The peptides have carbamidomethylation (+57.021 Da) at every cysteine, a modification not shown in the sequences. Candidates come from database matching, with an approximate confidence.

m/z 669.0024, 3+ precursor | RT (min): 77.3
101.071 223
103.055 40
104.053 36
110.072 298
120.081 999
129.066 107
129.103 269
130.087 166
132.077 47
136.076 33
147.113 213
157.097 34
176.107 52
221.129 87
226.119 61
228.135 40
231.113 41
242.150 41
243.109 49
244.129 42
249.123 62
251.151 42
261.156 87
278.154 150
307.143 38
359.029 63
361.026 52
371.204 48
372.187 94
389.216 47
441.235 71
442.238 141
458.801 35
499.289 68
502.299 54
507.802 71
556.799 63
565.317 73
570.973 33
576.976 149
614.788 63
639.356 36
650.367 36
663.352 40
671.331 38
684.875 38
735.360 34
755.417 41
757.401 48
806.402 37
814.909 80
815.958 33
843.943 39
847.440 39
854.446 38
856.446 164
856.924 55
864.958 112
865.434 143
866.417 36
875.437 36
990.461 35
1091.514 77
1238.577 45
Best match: GAFTDNERIFSQHLQNK
Posterior probability: 99%
Formula: C87H133N27O28
Monoisotopic mass: 2003.9813 Da
Precursor error: +2.0 ppm
Intensity explained: 61%
Bonds covered: 11 of 16
Observed mass: 2003.985 Da
Order taken from the database: G1-A2, N6-F10
Interpreted peaks: 101.071 a2; 110.072 H immonium; 120.081 F immonium; 129.066 b2; 129.103 y1-H2O; 130.087 y1-NH3; 147.113 y1; 221.129 FT-CO internal; 231.113 FT-H2O internal; 242.150 LQ internal; 243.109 QN internal; 244.129 y2-NH3; 249.123 FT internal; 251.151 HL internal; 261.156 y2; 371.204 y3-H2O; 372.187 y3-NH3; 389.216 y3; 502.299 y4; 639.356 y5; 757.401 y12++; 806.402 y13-NH3++; 814.909 y13++; 854.446 y7; 856.924 y14-NH3++; 865.434 y14++; 1238.577 b11

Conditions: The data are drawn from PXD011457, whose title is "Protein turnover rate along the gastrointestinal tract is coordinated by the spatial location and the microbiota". The origin of the sample is Mus musculus. The sample: fraction: SAX fraction pH 11. Digested with trypsin. Peptides were fragmented with HCD.